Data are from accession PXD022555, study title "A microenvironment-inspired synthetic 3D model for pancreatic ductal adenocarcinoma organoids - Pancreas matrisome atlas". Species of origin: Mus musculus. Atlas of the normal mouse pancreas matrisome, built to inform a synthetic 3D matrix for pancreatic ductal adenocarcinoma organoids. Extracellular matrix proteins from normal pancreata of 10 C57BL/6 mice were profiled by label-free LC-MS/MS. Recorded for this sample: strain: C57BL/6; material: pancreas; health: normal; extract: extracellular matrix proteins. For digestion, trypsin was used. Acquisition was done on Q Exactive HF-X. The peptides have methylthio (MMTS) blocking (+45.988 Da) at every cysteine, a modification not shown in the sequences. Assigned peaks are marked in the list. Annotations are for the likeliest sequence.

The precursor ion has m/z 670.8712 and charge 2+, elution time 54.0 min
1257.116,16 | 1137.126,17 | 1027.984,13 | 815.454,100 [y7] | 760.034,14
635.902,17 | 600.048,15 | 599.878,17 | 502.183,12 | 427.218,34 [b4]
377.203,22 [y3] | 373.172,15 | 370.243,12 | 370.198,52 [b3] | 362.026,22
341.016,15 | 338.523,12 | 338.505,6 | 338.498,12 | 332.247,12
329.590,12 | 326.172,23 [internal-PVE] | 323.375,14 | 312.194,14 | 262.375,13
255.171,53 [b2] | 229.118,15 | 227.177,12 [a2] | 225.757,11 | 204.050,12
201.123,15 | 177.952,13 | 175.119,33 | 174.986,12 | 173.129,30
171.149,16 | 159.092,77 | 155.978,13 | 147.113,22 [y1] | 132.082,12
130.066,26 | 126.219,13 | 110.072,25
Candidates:
1) [+27.9949]-IIDGVPVEITEK, probability 90%
Precursor mass error: +3.2 ppm | Explained intensity: 35% | Bonds covered: 6 of 11 | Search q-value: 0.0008 | Protein: Periostin (Postn, Q62009) | Measured neutral mass: 1339.728 Da | Residues whose order the peaks leave open: I1-I2, P6-I9, T10-E11